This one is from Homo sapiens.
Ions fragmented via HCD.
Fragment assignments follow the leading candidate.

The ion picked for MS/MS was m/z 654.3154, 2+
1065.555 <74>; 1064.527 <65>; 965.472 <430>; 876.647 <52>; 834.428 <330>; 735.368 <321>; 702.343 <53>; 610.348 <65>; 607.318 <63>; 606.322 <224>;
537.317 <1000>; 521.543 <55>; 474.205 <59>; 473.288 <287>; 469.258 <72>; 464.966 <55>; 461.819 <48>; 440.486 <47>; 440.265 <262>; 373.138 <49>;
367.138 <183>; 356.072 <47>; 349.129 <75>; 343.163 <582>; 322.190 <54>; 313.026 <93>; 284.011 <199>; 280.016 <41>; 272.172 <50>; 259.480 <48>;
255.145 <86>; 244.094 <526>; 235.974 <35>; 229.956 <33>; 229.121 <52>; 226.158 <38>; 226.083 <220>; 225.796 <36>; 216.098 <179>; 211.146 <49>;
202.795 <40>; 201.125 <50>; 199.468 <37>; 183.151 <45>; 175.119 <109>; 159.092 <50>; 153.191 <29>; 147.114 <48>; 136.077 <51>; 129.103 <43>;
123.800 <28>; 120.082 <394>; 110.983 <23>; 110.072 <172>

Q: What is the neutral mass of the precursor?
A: That works out to 1306.616 Da: (m/z − 1.00728) × 2.

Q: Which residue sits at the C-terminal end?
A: Arginine (R).

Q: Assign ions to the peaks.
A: 175.119: y1 +R, 322.190: y2 +F, 469.258: y3 +F, 606.322: y4 +H, 735.368: y5 +E, 834.428: y6 +V, 965.472: y7 +M, 1064.527: y8 +V, 244.094: b2 +NE, 343.163: b3 +V, 474.205: b4 +M, 226.083: b2-H2O, 216.098: a2, 201.125: internal EV-CO, 229.121: internal EV, 110.072: imm(H), 120.082: imm(F)

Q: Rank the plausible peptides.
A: {"NEVMVEHFFR": "99%"}

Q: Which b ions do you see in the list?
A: b2, b3 and b4.

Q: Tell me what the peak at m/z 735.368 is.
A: The ion y5 accounts for m/z 735.368: the last 5 residues (EHFFR), charge 1+.

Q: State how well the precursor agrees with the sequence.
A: The m/z calculates to 654.3137, so the error is +2.6 ppm.

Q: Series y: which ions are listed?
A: y1, y2, y3, y4, y5, y6, y7 and y8.